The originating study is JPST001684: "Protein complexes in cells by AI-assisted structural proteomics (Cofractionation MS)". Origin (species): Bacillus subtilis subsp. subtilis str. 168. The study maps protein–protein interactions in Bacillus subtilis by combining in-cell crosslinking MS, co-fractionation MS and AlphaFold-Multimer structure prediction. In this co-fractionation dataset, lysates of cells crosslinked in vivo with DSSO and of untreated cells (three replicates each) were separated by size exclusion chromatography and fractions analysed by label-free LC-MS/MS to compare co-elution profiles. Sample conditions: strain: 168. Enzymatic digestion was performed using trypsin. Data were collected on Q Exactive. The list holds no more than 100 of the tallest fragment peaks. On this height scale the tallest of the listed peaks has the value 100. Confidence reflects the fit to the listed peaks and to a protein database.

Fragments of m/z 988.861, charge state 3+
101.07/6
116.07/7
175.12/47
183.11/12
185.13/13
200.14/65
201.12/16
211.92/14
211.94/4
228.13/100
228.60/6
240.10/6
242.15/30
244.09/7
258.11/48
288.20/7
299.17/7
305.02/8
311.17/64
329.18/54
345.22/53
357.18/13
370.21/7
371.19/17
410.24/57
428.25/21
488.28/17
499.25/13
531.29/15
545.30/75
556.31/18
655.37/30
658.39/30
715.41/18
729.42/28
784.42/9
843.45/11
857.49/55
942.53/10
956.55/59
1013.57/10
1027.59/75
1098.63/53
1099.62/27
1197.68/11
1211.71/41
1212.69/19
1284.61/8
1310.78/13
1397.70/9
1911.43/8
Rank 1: NITVQVENEEQLQEVIAAVQALGE(me)GIR
Match confidence: 0.90
Bond coverage: 21 of 26
Protein match: NAD-dependent malic enzyme 1 (mleA, P54572)
Position in protein: 51-77
Observed mass: 2963.561 Da
Order taken from the database: N1-I2, N8-Q11, Q13-E14
Assigned peaks: {"175.12": "y1 +R", "288.20": "y2 +I", "345.22": "y3 +G", "488.28": "y4 +E(me)", "545.30": "y5 +G", "658.39": "y6 +L", "729.42": "y7 +A", "857.49": "y8 +Q", "956.55": "y9 +V", "1027.59": "y10 +A", "1098.63": "y11 +A", "1211.71": "y12 +I", "1310.78": "y13 +V", "228.13": "b2 +NI", "329.18": "b3 +T", "428.25": "b4 +V", "556.31": "b5 +Q", "655.37": "b6 +V", "784.42": "b7 +E", "1284.61": "b11", "1397.70": "b12 +L", "311.17": "b3-H2O", "410.24": "b4-H2O", "200.14": "a2", "183.11": "int TV-H2O", "185.13": "int IA", "201.12": "int TV", "240.10": "int EQ-H2O", "242.15": "int QL", "244.09": "int EN", "258.11": "int EQ", "299.17": "int AVQ", "357.18": "int QVE", "370.21": "int QLQ", "371.19": "int EQL", "499.25": "int EQLQ", "101.07": "immonium Q"}